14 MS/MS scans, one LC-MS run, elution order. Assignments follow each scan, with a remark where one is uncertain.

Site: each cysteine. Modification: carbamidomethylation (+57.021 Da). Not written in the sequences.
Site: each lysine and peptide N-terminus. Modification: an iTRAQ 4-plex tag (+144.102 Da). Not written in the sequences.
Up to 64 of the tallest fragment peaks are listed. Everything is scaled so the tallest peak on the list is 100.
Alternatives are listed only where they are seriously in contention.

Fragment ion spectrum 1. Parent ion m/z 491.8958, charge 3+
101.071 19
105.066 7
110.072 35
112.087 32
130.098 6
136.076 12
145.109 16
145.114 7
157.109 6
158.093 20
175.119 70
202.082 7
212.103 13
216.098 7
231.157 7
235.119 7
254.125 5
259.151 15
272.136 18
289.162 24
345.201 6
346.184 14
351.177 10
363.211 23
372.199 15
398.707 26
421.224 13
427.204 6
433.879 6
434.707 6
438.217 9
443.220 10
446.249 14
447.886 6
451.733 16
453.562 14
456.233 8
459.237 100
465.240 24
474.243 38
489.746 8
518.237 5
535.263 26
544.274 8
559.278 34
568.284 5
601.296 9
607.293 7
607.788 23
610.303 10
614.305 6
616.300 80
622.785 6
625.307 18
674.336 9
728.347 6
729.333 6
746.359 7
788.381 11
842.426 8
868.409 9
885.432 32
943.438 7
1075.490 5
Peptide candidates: {"NSQPNRYT[+79.9663]NR": "confident"}
Modified residues: phosphorylation on T8
Peak identities: 175.119: y1 +R, 289.162: y2 +N, 259.151: b1 +N, 346.184: b2 +S, 474.243: b3 +Q, 421.224: b6++ +PNR, 157.109: y1-H2O, 158.093: y1-NH3, 272.136: y2-NH3, 372.199: y3-H3PO4, 535.263: y4-H3PO4, 451.733: y7-H3PO4++, 559.278: y9-H3PO4++, 456.233: b3-H2O, 544.274: b8-H3PO4++, 601.296: b9-H3PO4++, 231.157: a1, 446.249: a3, 459.237: parent-H3PO4+++, 212.103: int. PN, 216.098: int. SQ, 101.071: Imm-Q, 112.087: Imm-R-NH3, 136.076: Imm-Y, 145.109: intact tag

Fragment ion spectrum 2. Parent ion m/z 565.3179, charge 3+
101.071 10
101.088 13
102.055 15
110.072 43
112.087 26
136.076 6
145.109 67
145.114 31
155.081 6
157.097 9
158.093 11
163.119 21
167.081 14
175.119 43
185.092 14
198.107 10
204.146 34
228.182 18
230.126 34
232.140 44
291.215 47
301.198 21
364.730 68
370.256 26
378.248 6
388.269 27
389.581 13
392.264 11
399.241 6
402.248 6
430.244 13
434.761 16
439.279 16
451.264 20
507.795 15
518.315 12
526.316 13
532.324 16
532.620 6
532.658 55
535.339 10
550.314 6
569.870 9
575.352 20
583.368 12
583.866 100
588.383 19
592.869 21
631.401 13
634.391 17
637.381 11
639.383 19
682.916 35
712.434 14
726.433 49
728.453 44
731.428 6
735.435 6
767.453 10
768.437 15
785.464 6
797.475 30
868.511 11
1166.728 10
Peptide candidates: {"SPTPKS[+79.9663]PPSRK": "confident"}
Modified residues: phosphorylation on S6
Peak identities: 291.215: y1 +K, 631.401: y4 +PSR, 728.453: y5 +P, 364.730: y5++, 232.140: b1 +S, 430.244: b3 +PT, 797.475: y6-H3PO4, 399.241: y6-H3PO4++, 535.339: y7-H3PO4++, 1166.728: y8-H3PO4, 583.866: y8-H3PO4++, 634.391: y9-H3PO4++, 682.916: y10-H3PO4++, 868.511: b6-H3PO4, 434.761: b6-H3PO4++, 204.146: a1, 301.198: a2, 402.248: a3, 532.658: parent-H3PO4+++, 157.097: int. PS-CO, 167.081: int. PS-H2O, 185.092: int. PS, 370.256: int. PK, 112.087: Imm-R-NH3, 145.109: intact tag

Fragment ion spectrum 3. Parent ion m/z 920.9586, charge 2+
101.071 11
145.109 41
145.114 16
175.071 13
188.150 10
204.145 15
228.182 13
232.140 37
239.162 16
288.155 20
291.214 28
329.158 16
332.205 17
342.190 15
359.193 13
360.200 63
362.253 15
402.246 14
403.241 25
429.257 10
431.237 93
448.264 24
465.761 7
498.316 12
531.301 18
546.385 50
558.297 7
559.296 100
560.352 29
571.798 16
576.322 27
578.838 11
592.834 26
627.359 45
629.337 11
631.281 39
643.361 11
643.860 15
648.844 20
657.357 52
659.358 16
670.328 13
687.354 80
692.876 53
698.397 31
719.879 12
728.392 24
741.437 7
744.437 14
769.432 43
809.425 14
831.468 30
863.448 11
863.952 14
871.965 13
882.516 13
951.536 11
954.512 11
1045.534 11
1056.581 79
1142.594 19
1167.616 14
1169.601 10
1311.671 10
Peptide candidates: {"SQAQQPQKEAALS[+79.9663]S": "fairly confident"}
Modified residues: phosphorylation on S13
Peak identities: 232.140: b1 +S, 360.200: b2 +Q, 431.237: b3 +A, 559.296: b4 +Q, 687.354: b5 +Q, 592.834: b8++ +PQK, 657.357: b9++ +E, 692.876: b10++ +A, 728.392: b11++ +A, 175.071: y2-H3PO4, 288.155: y3-H3PO4, 359.193: y4-H3PO4, 831.468: y7-H3PO4, 1056.581: y9-H3PO4, 342.190: b2-H2O, 670.328: b5-NH3, 648.844: b9-NH3++, 719.879: b11-NH3++, 204.145: a1, 332.205: a2, 403.241: a3, 531.301: a4, 659.358: a5, 871.965: parent-H3PO4++, 402.246: int. KE, 498.316: int. PQK, 627.359: int. PQKE, 698.397: int. PQKEA, 769.432: int. PQKEAA, 101.071: Imm-Q, 145.109: intact tag

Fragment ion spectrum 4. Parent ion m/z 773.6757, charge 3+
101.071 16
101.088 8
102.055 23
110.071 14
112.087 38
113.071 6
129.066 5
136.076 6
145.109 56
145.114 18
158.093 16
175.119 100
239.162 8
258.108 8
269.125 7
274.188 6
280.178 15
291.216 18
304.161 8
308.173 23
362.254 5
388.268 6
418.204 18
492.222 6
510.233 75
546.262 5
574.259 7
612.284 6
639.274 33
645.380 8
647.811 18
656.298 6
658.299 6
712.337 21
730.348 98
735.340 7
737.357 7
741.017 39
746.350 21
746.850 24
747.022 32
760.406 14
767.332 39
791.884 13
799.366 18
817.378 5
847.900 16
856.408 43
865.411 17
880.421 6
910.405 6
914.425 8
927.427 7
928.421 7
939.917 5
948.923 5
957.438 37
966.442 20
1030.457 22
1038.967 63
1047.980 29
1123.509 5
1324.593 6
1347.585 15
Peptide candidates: {"YSDEQLNSGRQS[+79.9663]PSQNER": "fairly confident"}
Modified residues: phosphorylation on S12
Peak identities: 175.119: y1 +R, 304.161: y2 +E, 418.204: y3 +N, 546.262: y4 +Q, 730.348: y6 +PS, 308.173: b1 +Y, 510.233: b3 +SD, 639.274: b4 +E, 767.332: b5 +Q, 880.421: b6 +L, 647.811: b10++, 158.093: y1-NH3, 712.337: y6-H2O, 799.366: y7-H3PO4, 927.427: y8-H3PO4, 791.884: y14-H3PO4++, 856.408: y15-H3PO4++, 957.438: y17-H3PO4++, 492.222: b3-H2O, 746.350: b12-H3PO4++, 280.178: a1, 741.017: parent-H3PO4+++, 258.108: int. EQ, 101.071: Imm-Q, 102.055: Imm-E, 112.087: Imm-R-NH3, 136.076: Imm-Y, 145.109: intact tag, 746.850: b12-H3PO4++ isotope

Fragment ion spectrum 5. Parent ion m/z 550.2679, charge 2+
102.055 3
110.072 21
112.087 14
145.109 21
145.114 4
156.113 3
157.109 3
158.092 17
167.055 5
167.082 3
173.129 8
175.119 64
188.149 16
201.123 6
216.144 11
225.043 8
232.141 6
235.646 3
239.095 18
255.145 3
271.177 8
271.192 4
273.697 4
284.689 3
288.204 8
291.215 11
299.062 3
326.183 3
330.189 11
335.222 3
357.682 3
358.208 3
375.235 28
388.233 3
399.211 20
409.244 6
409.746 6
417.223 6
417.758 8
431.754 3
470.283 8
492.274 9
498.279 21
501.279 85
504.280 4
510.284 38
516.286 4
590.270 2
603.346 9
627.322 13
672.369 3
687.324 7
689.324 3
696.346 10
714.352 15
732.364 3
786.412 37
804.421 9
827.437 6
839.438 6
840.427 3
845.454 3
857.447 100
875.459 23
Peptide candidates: {"AGGS[+79.9663]VESLR": "confident"}
Modified residues: phosphorylation on S4
Peak identities: 175.119: y1 +R, 288.204: y2 +L, 375.235: y3 +S, 504.280: y4 +E, 603.346: y5 +V, 216.144: b1 +A, 330.189: b3 +GG, 157.109: y1-H2O, 158.092: y1-NH3, 271.177: y2-NH3, 358.208: y3-NH3, 672.369: y6-H3PO4, 786.412: y8-H3PO4, 399.211: b4-H3PO4, 498.279: b5-H3PO4, 627.322: b6-H3PO4, 714.352: b7-H3PO4, 827.437: b8-H3PO4, 188.149: a1, 501.279: parent-H3PO4++, 173.129: int. SL-CO, 201.123: int. SL, 102.055: Imm-E, 112.087: Imm-R-NH3, 145.109: intact tag

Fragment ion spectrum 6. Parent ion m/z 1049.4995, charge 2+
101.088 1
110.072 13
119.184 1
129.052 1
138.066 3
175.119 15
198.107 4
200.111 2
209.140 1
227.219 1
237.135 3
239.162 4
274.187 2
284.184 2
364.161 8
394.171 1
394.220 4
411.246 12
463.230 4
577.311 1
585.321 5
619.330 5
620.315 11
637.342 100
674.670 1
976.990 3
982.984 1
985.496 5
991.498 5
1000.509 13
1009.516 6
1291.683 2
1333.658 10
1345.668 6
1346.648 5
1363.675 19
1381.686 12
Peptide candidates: {"RQSS[+79.9663]LTFQSSDPEHVR": "doubtful", "RQS[+79.9663]SLTFQSSDPEHVR": "doubtful", "RQSSLTFQSS[+79.9663]DPEHVR": "doubtful", "RQSSLTFQS[+79.9663]SDPEHVR": "doubtful"}
The doubt is over which residue is modified.
Peak identities, assuming the first: 175.119: y1 +R, 274.187: y2 +V, 411.246: y3 +H, 637.342: y5 +PE, 394.220: y3-NH3, 619.330: y5-H2O, 620.315: y5-NH3, 585.321: b4-H3PO4, 1363.675: b11-H3PO4, 1000.509: parent-H3PO4++, 209.140: int. HV-CO, 237.135: int. HV, 364.161: int. PEH, 463.230: int. PEHV, 110.072: Imm-H

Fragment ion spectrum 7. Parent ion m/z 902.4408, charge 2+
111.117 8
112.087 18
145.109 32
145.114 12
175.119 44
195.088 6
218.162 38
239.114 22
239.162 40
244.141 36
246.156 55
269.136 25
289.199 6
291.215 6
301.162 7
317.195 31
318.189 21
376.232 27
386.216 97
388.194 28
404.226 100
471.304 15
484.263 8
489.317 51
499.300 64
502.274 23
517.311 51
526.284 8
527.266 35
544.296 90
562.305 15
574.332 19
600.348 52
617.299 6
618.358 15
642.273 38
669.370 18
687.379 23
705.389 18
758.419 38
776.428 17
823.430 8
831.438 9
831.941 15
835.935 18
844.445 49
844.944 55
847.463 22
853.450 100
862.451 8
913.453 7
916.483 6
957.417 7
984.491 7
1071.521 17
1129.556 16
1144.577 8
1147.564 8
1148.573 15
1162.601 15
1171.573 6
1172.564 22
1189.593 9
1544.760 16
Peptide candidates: {"TASLTSAASIDGSRS[+79.9663]R": "fairly confident"}
Modified residues: phosphorylation on S15
Peak identities: 175.119: y1 +R, 642.273: y5, 957.417: y8 +SID, 246.156: b1 +T, 317.195: b2 +A, 404.226: b3 +S, 517.311: b4 +L, 618.358: b5 +T, 705.389: b6 +S, 776.428: b7 +A, 847.463: b8 +A, 1162.601: b11 +SID, 244.141: y2-H3PO4, 544.296: y5-H3PO4, 1189.593: y12-H3PO4, 386.216: b3-H2O, 499.300: b4-H2O, 600.348: b5-H2O, 687.379: b6-H2O, 758.419: b7-H2O, 916.483: b9-H2O, 218.162: a1, 289.199: a2, 376.232: a3, 489.317: a4, 853.450: parent-H3PO4++, 301.162: int. GSR, 112.087: Imm-R-NH3, 145.109: intact tag

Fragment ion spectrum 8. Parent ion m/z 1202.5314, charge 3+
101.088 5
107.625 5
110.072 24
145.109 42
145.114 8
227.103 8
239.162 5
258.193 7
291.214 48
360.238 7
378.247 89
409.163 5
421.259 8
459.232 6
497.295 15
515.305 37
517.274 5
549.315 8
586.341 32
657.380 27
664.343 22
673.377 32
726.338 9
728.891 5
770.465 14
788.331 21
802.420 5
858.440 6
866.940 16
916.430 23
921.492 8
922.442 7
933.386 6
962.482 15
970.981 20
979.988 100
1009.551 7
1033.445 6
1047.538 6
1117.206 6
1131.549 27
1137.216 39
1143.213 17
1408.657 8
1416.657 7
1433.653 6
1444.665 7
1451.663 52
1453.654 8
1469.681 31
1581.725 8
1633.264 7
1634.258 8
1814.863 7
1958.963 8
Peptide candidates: {"LYQDTRGS[+79.9663]YGS[+79.9663]DPEEEEYRQQLAAHSK": "tentative", "LYQDTRGS[+79.9663]Y[+79.9663]GSDPEEEEYRQQLAAHSK": "doubtful", "LYQDTRGSY[+79.9663]GS[+79.9663]DPEEEEYRQQLAAHSK": "doubtful"}
The doubt is over which residue is modified.
Peak identities, assuming the first: 291.214: y1 +K, 378.247: y2 +S, 515.305: y3 +H, 586.341: y4 +A, 657.380: y5 +A, 770.465: y6 +L, 673.377: y10++, 802.420: y12++ +EE, 866.940: y13++ +E, 1958.963: y15 +PE, 979.988: y15++, 258.193: b1 +L, 421.259: b2 +Y, 549.315: b3 +Q, 664.343: b4 +D, 921.492: b6 +TR, 360.238: y2-H2O, 497.295: y3-H2O, 1009.551: y8-NH3, 728.891: y11-H2O++, 970.981: y15-H2O++, 1047.538: b8-H3PO4, 227.103: int. PE, 110.072: Imm-H, 145.109: intact tag

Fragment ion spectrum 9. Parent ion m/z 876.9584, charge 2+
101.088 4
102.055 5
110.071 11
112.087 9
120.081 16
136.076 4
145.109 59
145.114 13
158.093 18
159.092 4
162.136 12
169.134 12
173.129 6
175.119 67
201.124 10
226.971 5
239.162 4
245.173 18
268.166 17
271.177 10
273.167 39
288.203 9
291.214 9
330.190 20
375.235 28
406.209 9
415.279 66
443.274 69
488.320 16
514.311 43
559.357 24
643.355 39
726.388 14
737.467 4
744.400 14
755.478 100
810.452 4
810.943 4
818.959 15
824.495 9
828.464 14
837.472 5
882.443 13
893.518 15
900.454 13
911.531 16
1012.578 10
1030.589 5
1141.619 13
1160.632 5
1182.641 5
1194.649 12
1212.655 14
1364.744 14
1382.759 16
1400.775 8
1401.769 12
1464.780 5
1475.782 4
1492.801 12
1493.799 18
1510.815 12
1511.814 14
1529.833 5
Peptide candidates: {"QGLAETSS[+79.9663]PVAISLR": "fairly confident"}
Modified residues: phosphorylation on S8
Peak identities: 175.119: y1 +R, 288.203: y2 +L, 375.235: y3 +S, 488.320: y4 +I, 559.357: y5 +A, 755.478: y7 +PV, 273.167: b1 +Q, 330.190: b2 +G, 443.274: b3 +L, 514.311: b4 +A, 643.355: b5 +E, 744.400: b6 +T, 158.093: y1-NH3, 271.177: y2-NH3, 737.467: y7-H2O, 824.495: y8-H3PO4, 911.531: y9-H3PO4, 1012.578: y10-H3PO4, 1141.619: y11-H3PO4, 1212.655: y12-H3PO4, 1382.759: y14-H3PO4, 726.388: b6-H2O, 900.454: b8-H3PO4, 245.173: a1, 415.279: a3, 173.129: int. IS-CO, 201.124: int. IS, 268.166: int. PVA, 102.055: Imm-E, 112.087: Imm-R-NH3, 145.109: intact tag

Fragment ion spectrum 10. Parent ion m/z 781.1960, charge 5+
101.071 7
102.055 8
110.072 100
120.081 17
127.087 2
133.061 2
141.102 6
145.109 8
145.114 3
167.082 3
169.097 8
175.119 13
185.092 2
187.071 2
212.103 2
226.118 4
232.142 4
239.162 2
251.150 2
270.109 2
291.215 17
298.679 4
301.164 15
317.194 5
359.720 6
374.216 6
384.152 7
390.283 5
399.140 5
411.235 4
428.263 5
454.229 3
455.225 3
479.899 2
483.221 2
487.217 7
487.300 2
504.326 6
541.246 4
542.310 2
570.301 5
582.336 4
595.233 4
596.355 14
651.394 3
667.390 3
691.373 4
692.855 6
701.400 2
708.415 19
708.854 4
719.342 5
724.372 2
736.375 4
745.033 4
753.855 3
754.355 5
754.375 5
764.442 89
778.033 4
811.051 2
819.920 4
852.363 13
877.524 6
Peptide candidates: {"SS[+79.9663]PQLDPLRKS[+79.9663]PTM[+15.9949]EQAVQTASAHLPAPAPVGR": "tentative", "SS[+79.9663]PQLDPLRKSPTM[+15.9949]EQAVQTAS[+79.9663]AHLPAPAPVGR": "doubtful", "S[+79.9663]SPQLDPLRKS[+79.9663]PTM[+15.9949]EQAVQTASAHLPAPAPVGR": "doubtful", "SS[+79.9663]PQLDPLRKSPTM[+15.9949]EQAVQT[+79.9663]ASAHLPAPAPVGR": "doubtful"}
The doubt is over which residue is modified.
Peak identities, assuming the first: 175.119: y1 +R, 428.263: y4 +PVG, 596.355: y6 +PA, 298.679: y6++, 667.390: y7 +A, 764.442: y8 +P, 877.524: y9 +L, 232.142: b1 +S, 399.140: b2 +S[+79.9663], 852.363: b6, 411.235: y4-NH3, 374.216: y8-NH3++, 301.164: b2-H3PO4, 141.102: int. PA-CO, 169.097: int. PA, 226.118: int. PQ, 251.150: int. HL, 454.229: int. PQLD, 101.071: Imm-Q, 102.055: Imm-E, 110.072: Imm-H, 145.109: intact tag

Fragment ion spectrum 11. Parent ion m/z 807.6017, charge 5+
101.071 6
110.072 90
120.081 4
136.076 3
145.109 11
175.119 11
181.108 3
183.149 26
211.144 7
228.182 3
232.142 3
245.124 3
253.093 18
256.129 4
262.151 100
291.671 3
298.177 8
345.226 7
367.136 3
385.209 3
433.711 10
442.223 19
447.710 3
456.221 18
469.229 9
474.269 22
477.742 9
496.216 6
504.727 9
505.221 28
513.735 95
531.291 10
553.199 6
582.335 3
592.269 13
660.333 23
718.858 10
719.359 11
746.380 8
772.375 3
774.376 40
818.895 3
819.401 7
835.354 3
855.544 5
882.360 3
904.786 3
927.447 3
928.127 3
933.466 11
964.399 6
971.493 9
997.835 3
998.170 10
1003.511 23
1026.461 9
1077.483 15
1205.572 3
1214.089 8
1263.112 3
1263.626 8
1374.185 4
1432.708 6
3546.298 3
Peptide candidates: {"SLEGENHDPLSSVVKEEQMAESKLENESQDSR": "confident"}
Modified residues: only the fixed ones
Peak identities: 175.119: y1 +R, 262.151: y2 +S, 592.269: y5 +SQD, 835.354: y7 +NE, 964.399: y8 +E, 1077.483: y9 +L, 718.858: y11++ +SK, 818.895: y13++ +AE, 933.466: y22+++, 1003.511: y24+++ +PL, 232.142: b1 +S, 345.226: b2 +L, 474.269: b3 +E, 531.291: b4 +G, 660.333: b5 +E, 774.376: b6 +N, 456.221: b7++ +H, 1026.461: b8 +D, 513.735: b8++, 245.124: y2-NH3, 447.710: b7-NH3++, 504.727: b8-H2O++, 505.221: b8-NH3++, 746.380: a6, 183.149: int. PL-CO, 211.144: int. PL, 253.093: int. HD, 298.177: int. PLS, 367.136: int. NHD, 385.209: int. PLSS, 101.071: Imm-Q, 110.072: Imm-H, 145.109: intact tag, 719.359: y11++ isotope

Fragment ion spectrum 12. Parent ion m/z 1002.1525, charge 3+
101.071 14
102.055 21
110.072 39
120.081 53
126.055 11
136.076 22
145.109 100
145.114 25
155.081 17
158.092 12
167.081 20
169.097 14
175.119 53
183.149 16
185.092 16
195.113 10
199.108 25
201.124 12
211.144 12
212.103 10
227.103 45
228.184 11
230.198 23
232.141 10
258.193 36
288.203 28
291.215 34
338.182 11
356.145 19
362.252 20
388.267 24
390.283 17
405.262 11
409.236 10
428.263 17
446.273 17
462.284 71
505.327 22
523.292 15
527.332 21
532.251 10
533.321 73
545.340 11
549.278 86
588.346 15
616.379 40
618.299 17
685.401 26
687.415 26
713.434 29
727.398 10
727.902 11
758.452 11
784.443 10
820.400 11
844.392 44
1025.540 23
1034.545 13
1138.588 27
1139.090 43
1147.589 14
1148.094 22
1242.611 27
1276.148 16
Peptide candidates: {"LFGAPEPS[+79.9663]TIARSLPTTVPES[+79.9663]PNYR": "tentative", "LFGAPEPST[+79.9663]IARSLPTTVPES[+79.9663]PNYR": "doubtful", "LFGAPEPSTIARS[+79.9663]LPTTVPES[+79.9663]PNYR": "doubtful"}
The doubt is over which residue is modified.
Peak identities, assuming the first: 175.119: y1 +R, 338.182: y2 +Y, 549.278: y4 +PN, 258.193: b1 +L, 405.262: b2 +F, 462.284: b3 +G, 533.321: b4 +A, 158.092: y1-NH3, 532.251: y4-NH3, 618.299: y5-H3PO4, 844.392: y7-H3PO4, 1242.611: y11-H3PO4, 727.398: b13-H3PO4++, 230.198: a1, 505.327: a4, 428.263: int. IARS, 102.055: Imm-E, 120.081: Imm-F, 136.076: Imm-Y, 145.109: intact tag, 727.902: b13-H3PO4++ isotope

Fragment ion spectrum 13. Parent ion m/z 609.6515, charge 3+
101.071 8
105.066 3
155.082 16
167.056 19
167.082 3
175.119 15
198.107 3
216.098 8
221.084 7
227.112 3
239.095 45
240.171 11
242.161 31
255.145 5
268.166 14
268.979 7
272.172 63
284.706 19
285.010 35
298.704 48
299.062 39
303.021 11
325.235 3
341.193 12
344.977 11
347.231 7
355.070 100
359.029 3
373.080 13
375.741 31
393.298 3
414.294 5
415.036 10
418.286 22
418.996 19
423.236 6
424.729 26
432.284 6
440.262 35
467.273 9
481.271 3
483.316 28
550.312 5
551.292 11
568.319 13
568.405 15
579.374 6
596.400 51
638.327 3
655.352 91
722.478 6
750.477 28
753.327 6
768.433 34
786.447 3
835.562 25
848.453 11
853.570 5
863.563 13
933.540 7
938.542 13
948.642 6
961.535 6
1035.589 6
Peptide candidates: {"RLS[+79.9663]LPGLLSQVS[+79.9663]PR": "confident"}
Modified residues: phosphorylation on S3 and phosphorylation on S12
Peak identities: 175.119: y1 +R, 272.172: y2 +P, 753.327: y6, 414.294: b2 +RL, 848.453: b6, 424.729: b6++, 961.535: b7 +L, 481.271: b7++, 255.145: y2-NH3, 341.193: y3-H3PO4, 440.262: y4-H3PO4, 568.319: y5-H3PO4, 655.352: y6-H3PO4, 768.433: y7-H3PO4, 938.542: y9-H3PO4, 1035.589: y10-H3PO4, 483.316: b3-H3PO4, 242.161: b3-H3PO4++, 596.400: b4-H3PO4, 298.704: b4-H3PO4++, 347.231: b5-H3PO4++, 750.477: b6-H3PO4, 375.741: b6-H3PO4++, 863.563: b7-H3PO4, 432.284: b7-H3PO4++, 933.540: a7, 155.082: int. PG, 216.098: int. SQ, 268.166: int. LPG, 101.071: Imm-Q

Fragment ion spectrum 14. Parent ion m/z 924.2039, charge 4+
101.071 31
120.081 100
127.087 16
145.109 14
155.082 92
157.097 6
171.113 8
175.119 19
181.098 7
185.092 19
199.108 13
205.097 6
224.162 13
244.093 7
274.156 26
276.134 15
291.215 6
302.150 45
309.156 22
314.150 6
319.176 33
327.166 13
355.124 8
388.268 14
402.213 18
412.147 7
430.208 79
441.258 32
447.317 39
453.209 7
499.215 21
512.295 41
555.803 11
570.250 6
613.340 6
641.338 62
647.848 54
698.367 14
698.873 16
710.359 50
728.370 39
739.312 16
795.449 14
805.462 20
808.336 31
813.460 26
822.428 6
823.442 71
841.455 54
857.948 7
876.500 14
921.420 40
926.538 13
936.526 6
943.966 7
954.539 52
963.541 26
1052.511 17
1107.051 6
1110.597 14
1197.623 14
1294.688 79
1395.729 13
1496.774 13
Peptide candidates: {"LGGS[+79.9663]AESLIPGFQPTQGDAFTTPSFSAGTAEKR": "confident"}
Modified residues: phosphorylation on S4
Peak identities: 175.119: y1 +R, 447.317: y2 +K, 224.162: y2++, 805.462: y6, 876.500: y7 +A, 963.541: y8 +S, 1110.597: y9 +F, 555.803: y9++, 1197.623: y10 +S, 1294.688: y11 +P, 647.848: y11++, 1395.729: y12 +T, 698.367: y12++, 1496.774: y13 +T, 822.428: y14++ +F, 857.948: y15++ +A, 943.966: y17++ +GD, 1107.051: y20++ +PTQ, 739.312: b6, 1052.511: b9 +SLI, 441.258: b4-H3PO4, 512.295: b5-H3PO4, 641.338: b6-H3PO4, 728.370: b7-H3PO4, 808.336: b7-H2O, 841.455: b8-H3PO4, 921.420: b8-H2O, 954.539: b9-H3PO4, 127.087: int. PG-CO, 155.082: int. PG, 157.097: int. PS-CO, 171.113: int. PT-CO, 181.098: int. PT-H2O, 185.092: int. PS, 199.108: int. PT, 205.097: int. GF, 244.093: int. GDA, 276.134: int. FQ, 302.150: int. PGF, 309.156: int. QPT-H2O, 327.166: int. QPT, 430.208: int. PGFQ, 499.215: int. PTQGD, 570.250: int. PTQGDA, 101.071: Imm-Q, 120.081: Imm-F, 145.109: intact tag, 698.873: y12++ isotope

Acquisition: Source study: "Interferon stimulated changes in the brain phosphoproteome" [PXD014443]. Sample from Mus musculus. Recorded for this sample: material: primary astrocytes; extract: singly phosphorylated peptides; fraction: 2. Protease used: trypsin. The instrument in this experiment was Q Exactive.